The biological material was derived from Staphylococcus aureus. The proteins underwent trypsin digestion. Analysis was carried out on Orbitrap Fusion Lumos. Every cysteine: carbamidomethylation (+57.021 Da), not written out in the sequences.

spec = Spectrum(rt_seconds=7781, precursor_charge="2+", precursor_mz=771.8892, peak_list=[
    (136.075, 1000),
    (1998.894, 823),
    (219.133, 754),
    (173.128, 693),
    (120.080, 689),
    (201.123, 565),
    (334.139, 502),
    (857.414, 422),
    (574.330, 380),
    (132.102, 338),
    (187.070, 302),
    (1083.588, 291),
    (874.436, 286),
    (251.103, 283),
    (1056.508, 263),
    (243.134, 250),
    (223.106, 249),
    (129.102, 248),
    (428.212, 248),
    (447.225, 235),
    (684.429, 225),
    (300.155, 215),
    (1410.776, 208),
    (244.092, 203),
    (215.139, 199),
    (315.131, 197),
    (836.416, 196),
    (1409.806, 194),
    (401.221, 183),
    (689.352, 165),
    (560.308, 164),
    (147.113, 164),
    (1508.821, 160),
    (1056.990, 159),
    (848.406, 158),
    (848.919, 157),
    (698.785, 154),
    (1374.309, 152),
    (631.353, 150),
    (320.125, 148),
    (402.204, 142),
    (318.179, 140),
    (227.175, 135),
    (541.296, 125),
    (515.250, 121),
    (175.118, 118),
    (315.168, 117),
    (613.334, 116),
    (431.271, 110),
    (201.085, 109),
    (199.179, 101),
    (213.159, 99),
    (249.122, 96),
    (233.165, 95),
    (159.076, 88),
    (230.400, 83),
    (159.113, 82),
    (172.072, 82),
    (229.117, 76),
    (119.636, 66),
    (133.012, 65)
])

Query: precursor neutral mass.
Subtract 1.00728 from the m/z and multiply the result by 2: 1541.764 Da.

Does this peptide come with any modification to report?
Nope.

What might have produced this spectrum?
#1 EGFLLAQDISSYSL [99%]

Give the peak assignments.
{"y1 +L": 132.10, "y2 +S": 219.13, "b2 +EG": 187.07, "b3 +F": 334.14, "b4 +L": 447.23, "b5 +L": 560.31, "b6 +A": 631.35, "b8 +QD": 874.44, "y2-H2O": 201.12, "b6-H2O": 613.33, "b8-NH3": 857.41, "a2": 159.08, "int AQD": 315.13, "int GFL": 318.18, "int LAQD": 428.21, "F immonium": 120.08, "Y immonium": 136.08}

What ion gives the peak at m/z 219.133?
The peak at m/z 219.133 is the ion y2, which here means the last 2 residues (SL), charge 1+.

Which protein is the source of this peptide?
Enoyl-[acyl-carrier-protein] reductase [NADPH] (A0A0J9X1X7), residues 129 to 142; the same sequence is also encoded elsewhere (other genes: 5).

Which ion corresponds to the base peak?
The peak at m/z 136.075 is assigned to Y immonium, which represents the immonium ion of tyrosine.

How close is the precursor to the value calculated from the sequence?
theoretical_mz=771.8879; error=+1.6 ppm.